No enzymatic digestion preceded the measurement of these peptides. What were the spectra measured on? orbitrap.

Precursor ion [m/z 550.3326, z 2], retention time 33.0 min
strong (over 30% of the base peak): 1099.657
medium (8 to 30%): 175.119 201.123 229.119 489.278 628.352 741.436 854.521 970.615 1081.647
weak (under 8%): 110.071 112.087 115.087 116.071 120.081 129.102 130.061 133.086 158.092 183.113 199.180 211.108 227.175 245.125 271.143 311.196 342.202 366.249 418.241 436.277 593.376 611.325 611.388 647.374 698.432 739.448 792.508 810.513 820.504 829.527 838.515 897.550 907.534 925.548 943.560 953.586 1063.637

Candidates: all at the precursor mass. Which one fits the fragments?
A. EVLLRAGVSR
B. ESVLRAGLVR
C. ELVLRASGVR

Candidate A. Series b and y, matched ions: 11 for A, 3 for B and 7 for C.

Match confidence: almost certain
Fragment assignments:
mz,ion
175.12,y1
418.24,y4
489.28,y5
436.28,y8(2+)
970.62,y9
229.12,b2
342.20,b3
611.39,b5
739.45,b7
838.52,b8
925.55,b9
158.09,y1-17
245.13,y2-17
628.35,y6-17
741.44,y7-17
854.52,y8-17
953.59,y9-17
211.11,b2-18
593.38,b5-18
820.50,b8-18
907.53,b9-18
201.12,a2
897.55,a9
1099.66,parent
199.18,int LL-28
227.18,int LL
112.09,R-17 immonium